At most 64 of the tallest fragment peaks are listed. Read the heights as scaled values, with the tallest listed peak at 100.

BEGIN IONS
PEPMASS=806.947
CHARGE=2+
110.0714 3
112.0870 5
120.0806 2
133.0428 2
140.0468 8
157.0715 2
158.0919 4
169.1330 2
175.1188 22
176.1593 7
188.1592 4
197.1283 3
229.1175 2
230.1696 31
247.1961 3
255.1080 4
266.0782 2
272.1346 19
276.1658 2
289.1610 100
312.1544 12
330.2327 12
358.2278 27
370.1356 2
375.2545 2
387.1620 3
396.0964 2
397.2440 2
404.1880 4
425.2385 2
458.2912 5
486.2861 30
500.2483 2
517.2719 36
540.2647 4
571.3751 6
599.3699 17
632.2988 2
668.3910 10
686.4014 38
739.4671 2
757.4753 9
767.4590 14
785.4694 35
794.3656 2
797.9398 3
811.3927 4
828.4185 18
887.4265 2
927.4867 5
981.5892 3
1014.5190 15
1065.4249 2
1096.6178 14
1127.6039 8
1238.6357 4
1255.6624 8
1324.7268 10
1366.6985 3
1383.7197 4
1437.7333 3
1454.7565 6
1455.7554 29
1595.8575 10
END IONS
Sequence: (tmt)-QQISVPVDIDNR
Confidence: 99%
Modified residues: a TMT 6/10/11-plex tag on the N-terminus
Elemental formula: C66[13C]4H118N19[15N]O23
Theoretical neutral mass: 1611.8783 Da
Matched intensity: 83%
Cleavages seen: 10 of 11
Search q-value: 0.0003
Source protein: T-complex protein 1 subunit gamma (NEMVEDRAFT_v1g237354, A7SLL4)
Location: 135-146
Protein's organism: Nematostella vectensis
Neutral mass: 1611.879 Da
Order not shown by the fragments: P6-V7
Fragment annotation:
y2: 289.16
b4: 686.40
y4: 517.27
b5: 785.47
cleaved tag: 230.17
b2: 486.29
b1: 358.23
y1: 175.12
y2-17: 272.13
y7: 828.42
b3: 599.37
y9: 1014.52
b8: 1096.62
b5-18: 767.46
a1: 330.23
int PVD: 312.15
b4-18: 668.39
b10: 1324.73
a5: 757.48
y10: 1127.60
y11: 1255.66
a3: 571.38
y8: 927.49
a2: 458.29
immonium R-17: 112.09
int PVDID: 540.26
y1-17: 158.09
y3: 404.19
y7-17: 811.39
y11-17: 1238.64
p-18^2+: 797.94
y3-17: 387.16
b7: 981.59
int VP: 197.13
int PVDI: 425.24
y5: 632.30
int VP-28: 169.13
int ISVP: 397.24
int DI: 229.12
y4-17: 500.25

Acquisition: The sample analysed here came from Nematostella vectensis. The protein sample was treated with trypsin for digestion. These spectra were measured on Q Exactive.